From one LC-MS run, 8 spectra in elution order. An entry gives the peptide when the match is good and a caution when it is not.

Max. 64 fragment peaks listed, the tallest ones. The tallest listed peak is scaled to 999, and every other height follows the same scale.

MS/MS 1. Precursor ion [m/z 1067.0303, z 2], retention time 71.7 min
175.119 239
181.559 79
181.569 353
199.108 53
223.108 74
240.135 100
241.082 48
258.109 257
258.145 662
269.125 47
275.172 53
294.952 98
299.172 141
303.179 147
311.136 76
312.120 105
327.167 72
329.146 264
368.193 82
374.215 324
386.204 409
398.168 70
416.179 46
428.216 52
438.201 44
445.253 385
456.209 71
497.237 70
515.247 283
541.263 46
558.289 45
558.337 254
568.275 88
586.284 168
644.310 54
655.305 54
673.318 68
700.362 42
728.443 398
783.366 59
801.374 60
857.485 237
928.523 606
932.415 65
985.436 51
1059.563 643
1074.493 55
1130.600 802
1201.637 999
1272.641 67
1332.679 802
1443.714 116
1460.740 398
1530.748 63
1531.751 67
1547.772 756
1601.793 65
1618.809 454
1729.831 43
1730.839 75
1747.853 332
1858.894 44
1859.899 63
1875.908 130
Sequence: SK[Acetyl]QEASQMAAMAEK[Acetyl]LAAQR
Confidence in the match: 90%
Precursor neutral mass: 2132.046 Da
Peak labels:
| m/z | ion |
|---|---|
| 175.119 | y1 |
| 240.135 | b2-H2O |
| 258.109 | internal-QE |
| 258.145 | b2 |
| 299.172 | internal-K[Acetyl]Q |
| 303.179 | y2 |
| 311.136 | internal-QEA-H2O |
| 329.146 | internal-QEA |
| 368.193 | b3-H2O |
| 374.215 | y3 |
| 386.204 | b3 |
| 416.179 | internal-QEAS |
| 428.216 | internal-K[Acetyl]QE |
| 445.253 | y4 |
| 497.237 | b4-H2O |
| 515.247 | b4 |
| 558.289 | a5 |
| 558.337 | y5 |
| 568.275 | b5-H2O |
| 586.284 | b5 |
| 655.305 | b6-H2O |
| 673.318 | b6 |
| 728.443 | y6 |
| 783.366 | b7-H2O |
| 801.374 | b7 |
| 857.485 | y7 |
| 928.523 | y8 |
| 932.415 | b8 |
| 985.436 | b9-H2O |
| 1059.563 | y9 |
| 1074.493 | b10 |
| 1130.600 | y10 |
| 1201.637 | y11 |
| 1332.679 | y12 |
| 1443.714 | y13-NH3 |
| 1460.740 | y13 |
| 1530.748 | y14-NH3 |
| 1531.751 | y14-NH3 13C |
| 1547.772 | y14 |
| 1601.793 | y15-NH3 |
| 1618.809 | y15 |
| 1729.831 | y16-H2O |
| 1730.839 | y16-NH3 |
| 1747.853 | y16 |
| 1858.894 | y17-NH3 |
| 1859.899 | y17-NH3 13C |
| 1875.908 | y17 |

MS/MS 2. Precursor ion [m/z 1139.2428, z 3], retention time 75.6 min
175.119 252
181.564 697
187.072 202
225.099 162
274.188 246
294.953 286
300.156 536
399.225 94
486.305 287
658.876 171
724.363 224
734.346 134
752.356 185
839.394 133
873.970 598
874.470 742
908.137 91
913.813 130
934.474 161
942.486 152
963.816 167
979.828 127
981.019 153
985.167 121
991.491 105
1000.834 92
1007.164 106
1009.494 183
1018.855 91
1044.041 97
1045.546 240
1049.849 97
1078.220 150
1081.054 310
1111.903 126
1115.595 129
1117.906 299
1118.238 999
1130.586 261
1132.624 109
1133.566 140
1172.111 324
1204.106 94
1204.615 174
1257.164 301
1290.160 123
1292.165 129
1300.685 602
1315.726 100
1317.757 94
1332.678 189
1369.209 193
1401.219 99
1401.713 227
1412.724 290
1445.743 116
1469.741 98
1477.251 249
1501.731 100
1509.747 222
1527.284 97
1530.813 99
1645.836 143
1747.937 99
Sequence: GELVESHSK[Acetyl]M[Oxidation]VAEVDMK[Acetyl]EALASGQFRPLTR
Confidence in the match: 90%
Precursor neutral mass: 3414.707 Da
Peak labels:
| m/z | ion |
|---|---|
| 175.119 | y1 |
| 187.072 | b2 |
| 300.156 | b3 |
| 399.225 | b4 |
| 486.305 | y4 |
| 658.876 | y12++ |
| 724.363 | a7 |
| 734.346 | b7-H2O |
| 752.356 | b7 |
| 839.394 | b8 |
| 873.970 | y15++ |
| 874.470 | y15++ 13C |
| 981.019 | y17++ |
| 991.491 | b9-H2O |
| 1009.494 | b9 |
| 1045.546 | y18++ |
| 1081.054 | y19++ |
| 1115.595 | y10-NH3 |
| 1117.906 | precursor-CH4SO+++ |
| 1118.238 | precursor-CH4SO+++ 13C |
| 1130.586 | y20++ |
| 1132.624 | y10 |
| 1133.566 | precursor-NH3+++ |
| 1172.111 | y21-CH4SO++ |
| 1204.106 | y21++ |
| 1204.615 | y21++ 13C |
| 1300.685 | y23-CH4SO++ |
| 1332.678 | y23++ |
| 1369.209 | y24-CH4SO++ |
| 1401.219 | y24++ |
| 1401.713 | y24++ 13C |

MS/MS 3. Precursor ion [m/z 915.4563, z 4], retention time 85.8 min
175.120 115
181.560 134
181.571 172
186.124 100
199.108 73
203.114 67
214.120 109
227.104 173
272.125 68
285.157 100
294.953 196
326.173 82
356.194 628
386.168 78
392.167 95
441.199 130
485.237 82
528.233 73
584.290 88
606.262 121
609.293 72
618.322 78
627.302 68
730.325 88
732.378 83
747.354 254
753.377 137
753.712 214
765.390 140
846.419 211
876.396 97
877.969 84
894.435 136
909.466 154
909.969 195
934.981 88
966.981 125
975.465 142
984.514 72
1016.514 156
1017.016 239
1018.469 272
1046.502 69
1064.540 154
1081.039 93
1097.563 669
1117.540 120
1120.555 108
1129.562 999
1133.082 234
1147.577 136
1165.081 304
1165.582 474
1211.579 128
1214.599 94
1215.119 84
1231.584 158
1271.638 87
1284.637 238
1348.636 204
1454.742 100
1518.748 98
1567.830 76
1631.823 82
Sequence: ANK[Acetyl]PMYVDGVNVAPEVDSVLK[Acetyl]HM[Oxidation]K[Acetyl]EFSEQVR
Confidence in the match: 60%
Competing matches: [Acetyl]-ANKPMYVDGVNVAPEVDSVLK[Acetyl]HM[Oxidation]K[Acetyl]EFSEQVR (prob. 5%)
The peaks do not settle the modification site.
Precursor neutral mass: 3657.796 Da
Peak labels, taking the likeliest candidate:
| m/z | ion |
|---|---|
| 175.120 | y1 |
| 186.124 | internal-VN-CO |
| 199.108 | internal-PE-CO |
| 214.120 | internal-VN |
| 227.104 | internal-PE |
| 272.125 | internal-VDG |
| 285.157 | internal-NK[Acetyl] |
| 326.173 | internal-PEV |
| 356.194 | b3 |
| 386.168 | internal-DGVN |
| 392.167 | internal-PMY |
| 441.199 | internal-PEVD |
| 528.233 | internal-PEVDS |
| 584.290 | b5 |
| 606.262 | internal-PMYVD |
| 618.322 | y5 |
| 627.302 | internal-PEVDSV |
| 730.325 | b6-NH3 |
| 747.354 | b6 |
| 753.377 | y18+++ |
| 753.712 | y18+++ 13C |
| 765.390 | y6 |
| 846.419 | b7 |
| 894.435 | y7 |
| 909.466 | y14++ |
| 909.969 | y14++ 13C |
| 934.981 | y15-CH4SO++ |
| 966.981 | y15++ |
| 984.514 | y16-CH4SO++ |
| 1016.514 | y16++ |
| 1017.016 | y16++ 13C |
| 1018.469 | b9 |
| 1064.540 | y8 |
| 1081.039 | y17++ |
| 1097.563 | y18-CH4SO++ |
| 1117.540 | b10 |
| 1120.555 | y18-H2O++ |
| 1129.562 | y18++ |
| 1133.082 | y19-CH4SO++ |
| 1147.577 | b21-NH3++ |
| 1165.081 | y19++ |
| 1165.582 | y19++ 13C |
| 1211.579 | y9 |
| 1231.584 | b11 |
| 1271.638 | y21++ |
| 1284.637 | y10-CH4SO |
| 1348.636 | y10 |
| 1454.742 | y11-CH4SO |
| 1518.748 | y11 |
| 1567.830 | y12-CH4SO |
| 1631.823 | y12 |

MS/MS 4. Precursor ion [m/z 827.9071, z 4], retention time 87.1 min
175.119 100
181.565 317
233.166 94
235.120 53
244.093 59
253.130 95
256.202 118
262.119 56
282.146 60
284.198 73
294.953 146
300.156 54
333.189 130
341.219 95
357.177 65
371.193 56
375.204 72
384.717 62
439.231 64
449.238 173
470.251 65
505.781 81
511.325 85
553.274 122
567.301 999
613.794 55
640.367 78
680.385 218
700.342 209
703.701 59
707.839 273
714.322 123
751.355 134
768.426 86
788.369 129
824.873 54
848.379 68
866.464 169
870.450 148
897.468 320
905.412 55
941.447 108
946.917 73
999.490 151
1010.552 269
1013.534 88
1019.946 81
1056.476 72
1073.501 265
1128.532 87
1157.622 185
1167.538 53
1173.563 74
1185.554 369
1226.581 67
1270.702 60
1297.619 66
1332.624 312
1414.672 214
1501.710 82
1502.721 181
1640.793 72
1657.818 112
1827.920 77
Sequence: K[Acetyl]IGK[Acetyl]EQELFLFNEM[Oxidation]SPGSC[Carbamidomethyl]FWLPHGTR
Confidence in the match: 50%
Competing matches: [Acetyl]-KIGK[Acetyl]EQELFLFNEM[Oxidation]SPGSC[Carbamidomethyl]FWLPHGTR (prob. 10%)
The peaks do not settle the modification site.
Precursor neutral mass: 3307.599 Da
Peak labels, taking the likeliest candidate:
| m/z | ion |
|---|---|
| 175.119 | y1 |
| 235.120 | internal-PH |
| 244.093 | internal-NE |
| 256.202 | a2 |
| 262.119 | internal-FN |
| 282.146 | internal-K[Acetyl]E-H2O |
| 284.198 | b2 |
| 300.156 | internal-K[Acetyl]E |
| 333.189 | y3 |
| 341.219 | b3 |
| 357.177 | internal-GK[Acetyl]E |
| 371.193 | internal-QEL |
| 375.204 | internal-LFN |
| 384.717 | b6++ |
| 449.238 | b7++ |
| 470.251 | y4 |
| 505.781 | b8++ |
| 511.325 | b4 |
| 567.301 | y5 |
| 640.367 | b5 |
| 680.385 | y6 |
| 707.839 | y12++ |
| 751.355 | y13++ |
| 768.426 | b6 |
| 824.873 | y14++ |
| 866.464 | y7 |
| 897.468 | b7 |
| 1010.552 | b8 |
| 1013.534 | y8 |
| 1019.946 | y17++ |
| 1157.622 | b9 |
| 1173.563 | y9 |
| 1270.702 | b10 |
| 1414.672 | y12 |
| 1501.710 | y13 |

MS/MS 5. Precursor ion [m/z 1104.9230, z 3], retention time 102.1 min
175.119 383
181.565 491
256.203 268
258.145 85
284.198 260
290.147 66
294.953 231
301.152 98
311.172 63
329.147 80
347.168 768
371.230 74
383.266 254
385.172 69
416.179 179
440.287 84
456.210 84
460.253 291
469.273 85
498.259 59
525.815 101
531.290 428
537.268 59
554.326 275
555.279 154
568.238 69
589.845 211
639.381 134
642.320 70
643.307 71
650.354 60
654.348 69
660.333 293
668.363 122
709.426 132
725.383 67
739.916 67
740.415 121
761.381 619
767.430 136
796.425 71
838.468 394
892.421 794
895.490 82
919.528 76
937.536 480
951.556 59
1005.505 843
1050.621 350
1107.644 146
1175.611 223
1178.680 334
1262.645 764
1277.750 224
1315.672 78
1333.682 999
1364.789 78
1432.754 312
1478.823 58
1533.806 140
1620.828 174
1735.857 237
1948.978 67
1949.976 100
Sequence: [Acetyl]-KLVGPTAEVIGAVSGGVDSTVASK[Acetyl]LMTEAIGDR
Confidence in the match: 40%
Competing matches: K[Acetyl]LVGPTAEVIGAVSGGVDSTVASK[Acetyl]LMTEAIGDR (prob. 30%)
The peaks do not settle the modification site.
Precursor neutral mass: 3311.747 Da
Peak labels, taking the likeliest candidate:
| m/z | ion |
|---|---|
| 175.119 | y1 |
| 256.203 | a2 |
| 258.145 | internal-SK[Acetyl] |
| 284.198 | b2 |
| 290.147 | y2 |
| 301.152 | internal-VSGG |
| 329.147 | internal-GGVD |
| 347.168 | y3 |
| 371.230 | internal-SK[Acetyl]L |
| 383.266 | b3 |
| 440.287 | b4 |
| 460.253 | y4 |
| 469.273 | b9++ |
| 498.259 | internal-PTAEV |
| 525.815 | b10++ |
| 531.290 | y5 |
| 554.326 | b11++ |
| 589.845 | b12++ |
| 639.381 | b13++ |
| 642.320 | y6-H2O |
| 643.307 | y6-NH3 |
| 660.333 | y6 |
| 709.426 | b7 |
| 739.916 | b16++ |
| 761.381 | y7 |
| 838.468 | b8 |
| 892.421 | y8 |
| 919.528 | b9-H2O |
| 937.536 | b9 |
| 1005.505 | y9 |
| 1050.621 | b10 |
| 1107.644 | b11 |
| 1175.611 | y10 |
| 1178.680 | b12 |
| 1262.645 | y11 |
| 1277.750 | b13 |
| 1315.672 | y12-H2O |
| 1333.682 | y12 |
| 1364.789 | b14 |
| 1432.754 | y13 |
| 1478.823 | b16 |
| 1533.806 | y14 |
| 1620.828 | y15 |
| 1735.857 | y16 |
| 1948.978 | y19 |
| 1949.976 | y19 13C |

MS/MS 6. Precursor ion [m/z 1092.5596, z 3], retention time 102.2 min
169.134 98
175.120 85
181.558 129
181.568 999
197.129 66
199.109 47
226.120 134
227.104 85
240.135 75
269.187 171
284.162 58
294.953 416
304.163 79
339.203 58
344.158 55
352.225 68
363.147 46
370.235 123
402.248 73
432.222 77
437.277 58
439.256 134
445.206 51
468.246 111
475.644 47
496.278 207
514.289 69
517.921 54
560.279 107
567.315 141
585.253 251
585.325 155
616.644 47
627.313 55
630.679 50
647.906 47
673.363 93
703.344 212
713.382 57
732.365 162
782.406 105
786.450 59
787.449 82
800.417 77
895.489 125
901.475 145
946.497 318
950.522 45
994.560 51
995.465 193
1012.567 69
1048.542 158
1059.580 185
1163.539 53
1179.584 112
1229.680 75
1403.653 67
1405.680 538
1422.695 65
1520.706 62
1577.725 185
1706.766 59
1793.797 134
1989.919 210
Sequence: GLLTSGAQSLVSK[Acetyl]PVSEGDPEMFDILQQER selected as M+2
Confidence in the match: 70%
Competing matches: [Acetyl]-GLLTSGAQSLVSKPVSEGDPEMFDILQQER selected as M+2 (prob. 30%)
The peaks do not settle the modification site.
Precursor neutral mass: 3274.657 Da (M+2 peak)
Peak labels, taking the likeliest candidate:
| m/z | ion |
|---|---|
| 175.120 | y1 |
| 284.162 | internal-PVS |
| 304.163 | y2 |
| 344.158 | internal-SGAQ |
| 432.222 | y3 |
| 560.279 | y4 |
| 585.253 | internal-PVSEGD |
| 673.363 | y5 |
| 703.344 | y11++ |
| 786.450 | y6 |
| 787.449 | y6 13C |
| 901.475 | y7 |
| 995.465 | y17++ |
| 1048.542 | y8 |
| 1179.584 | y9 |
| 1405.680 | y11 |
| 1520.706 | y12 |
| 1577.725 | y13 |
| 1706.766 | y14 |
| 1793.797 | y15 |
| 1989.919 | y17 |

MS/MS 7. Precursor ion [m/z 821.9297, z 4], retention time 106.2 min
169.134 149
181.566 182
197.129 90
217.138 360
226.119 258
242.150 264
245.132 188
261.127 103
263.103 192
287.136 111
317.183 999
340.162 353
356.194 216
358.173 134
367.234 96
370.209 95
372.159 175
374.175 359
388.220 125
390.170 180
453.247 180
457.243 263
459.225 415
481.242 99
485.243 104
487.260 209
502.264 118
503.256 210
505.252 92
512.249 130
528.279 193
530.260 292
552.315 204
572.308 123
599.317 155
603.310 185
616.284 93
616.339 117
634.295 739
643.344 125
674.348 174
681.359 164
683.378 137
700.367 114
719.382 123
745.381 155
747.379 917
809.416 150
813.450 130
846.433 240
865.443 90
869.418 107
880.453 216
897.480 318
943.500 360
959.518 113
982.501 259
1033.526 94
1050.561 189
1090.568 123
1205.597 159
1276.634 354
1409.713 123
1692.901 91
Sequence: M[Oxidation]IEIMLPVFDAPQNLVEQAK[Acetyl]LTAATNAK[Acetyl]Q
Confidence in the match: 85%
Precursor neutral mass: 3283.690 Da
Peak labels:
| m/z | ion |
|---|---|
| 197.129 | b2-CH4SO |
| 217.138 | internal-IM-CO |
| 226.119 | internal-PQ |
| 242.150 | internal-AK[Acetyl] |
| 245.132 | internal-IM |
| 261.127 | b2 |
| 263.103 | internal-FD |
| 287.136 | internal-ATN |
| 317.183 | y2 |
| 340.162 | internal-PQN |
| 356.194 | internal-QNL |
| 358.173 | internal-AATN |
| 370.209 | y3-H2O |
| 372.159 | b3-H2O |
| 374.175 | internal-EIM |
| 388.220 | y3 |
| 390.170 | b3 |
| 453.247 | internal-PQNL |
| 457.243 | internal-TNAK[Acetyl] |
| 459.225 | internal-PVFD |
| 485.243 | b4-H2O |
| 487.260 | internal-IEIM |
| 502.264 | y4 |
| 503.256 | b4 |
| 530.260 | internal-PVFDA |
| 552.315 | internal-PQNLV |
| 603.310 | y5 |
| 616.284 | b5-H2O |
| 634.295 | b5 |
| 674.348 | y6 |
| 681.359 | internal-PQNLVE |
| 683.378 | b6-CH4SO |
| 719.382 | a6 |
| 745.381 | y7 |
| 747.379 | b6 |
| 846.433 | y8 |
| 943.500 | b8 |
| 959.518 | y9 |
| 1090.568 | b9 |
| 1205.597 | b10 |
| 1276.634 | b11 |

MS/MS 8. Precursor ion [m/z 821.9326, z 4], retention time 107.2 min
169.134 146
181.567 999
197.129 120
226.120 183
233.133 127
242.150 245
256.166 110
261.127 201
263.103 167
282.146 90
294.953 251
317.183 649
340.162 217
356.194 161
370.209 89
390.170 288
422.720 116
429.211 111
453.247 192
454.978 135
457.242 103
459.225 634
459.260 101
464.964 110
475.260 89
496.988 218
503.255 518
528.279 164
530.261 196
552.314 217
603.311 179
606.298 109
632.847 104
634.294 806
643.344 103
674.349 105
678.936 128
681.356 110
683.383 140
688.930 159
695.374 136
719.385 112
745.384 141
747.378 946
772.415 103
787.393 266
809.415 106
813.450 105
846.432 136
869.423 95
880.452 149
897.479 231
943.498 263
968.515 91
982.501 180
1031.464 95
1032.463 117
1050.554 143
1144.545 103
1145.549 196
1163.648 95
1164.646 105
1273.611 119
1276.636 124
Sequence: M[Oxidation]IEIMLPVFDAPQNLVEQAK[Acetyl]LTAATNAK[Acetyl]Q
Confidence in the match: 35%
Precursor neutral mass: 3283.701 Da
Peak labels:
| m/z | ion |
|---|---|
| 197.129 | b2-CH4SO |
| 233.133 | a2 |
| 261.127 | b2 |
| 317.183 | y2 |
| 340.162 | internal-PQN |
| 356.194 | internal-QNL |
| 370.209 | y3-H2O |
| 390.170 | b3 |
| 453.247 | internal-PQNL |
| 457.242 | internal-TNAK[Acetyl] |
| 459.225 | internal-PVFD |
| 475.260 | a4 |
| 503.255 | b4 |
| 530.261 | internal-PVFDA |
| 552.314 | internal-PQNLV |
| 603.311 | y5 |
| 606.298 | a5 |
| 634.294 | b5 |
| 674.349 | y6 |
| 681.356 | internal-PQNLVE |
| 683.383 | b6-CH4SO |
| 719.385 | a6 |
| 745.384 | y7 |
| 747.378 | b6 |
| 846.432 | y8 |
| 943.498 | b8 |
| 1276.636 | b11 |

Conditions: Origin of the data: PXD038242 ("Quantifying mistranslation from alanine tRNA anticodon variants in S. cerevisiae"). The sample was prepared from Saccharomyces cerevisiae. The sample: material: cells; medium: medium lacking leucine and uracil. The peptides come from proteins digested with trypsin. Data were collected with HCD fragmentation on Orbitrap Eclipse.